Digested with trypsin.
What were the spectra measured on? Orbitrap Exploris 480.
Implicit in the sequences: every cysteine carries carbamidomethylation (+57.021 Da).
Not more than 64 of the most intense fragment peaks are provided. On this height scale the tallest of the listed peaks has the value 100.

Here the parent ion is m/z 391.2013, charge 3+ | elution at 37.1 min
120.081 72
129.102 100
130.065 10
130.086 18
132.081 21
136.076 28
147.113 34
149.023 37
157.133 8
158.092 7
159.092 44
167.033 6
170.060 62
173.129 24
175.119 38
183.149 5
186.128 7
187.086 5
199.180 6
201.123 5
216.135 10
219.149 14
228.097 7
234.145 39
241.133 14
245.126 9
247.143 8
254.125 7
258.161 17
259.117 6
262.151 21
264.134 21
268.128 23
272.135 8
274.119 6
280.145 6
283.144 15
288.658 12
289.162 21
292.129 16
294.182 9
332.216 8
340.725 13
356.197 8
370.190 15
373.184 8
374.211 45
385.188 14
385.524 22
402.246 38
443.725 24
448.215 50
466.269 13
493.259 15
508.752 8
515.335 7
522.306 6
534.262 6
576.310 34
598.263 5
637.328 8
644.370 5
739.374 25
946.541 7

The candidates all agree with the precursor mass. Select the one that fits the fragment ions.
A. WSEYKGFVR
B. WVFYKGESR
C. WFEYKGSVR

WVFYKGESR, option B.

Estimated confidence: secure, 99%
What each peak is: 120.08 immonium F; 448.22 y4; 159.09 immonium W; 175.12 y1; 576.31 y5; 136.08 immonium Y; 739.37 y6; 443.73 y7++; 385.52 prec-NH3+++; 262.15 y2; 258.16 a2; 370.19 y6++; 493.26 y8++; 288.66 y5++; 245.13 y2-NH3; 373.18 y3-H2O; 158.09 y1-NH3; 280.15 y5-NH3++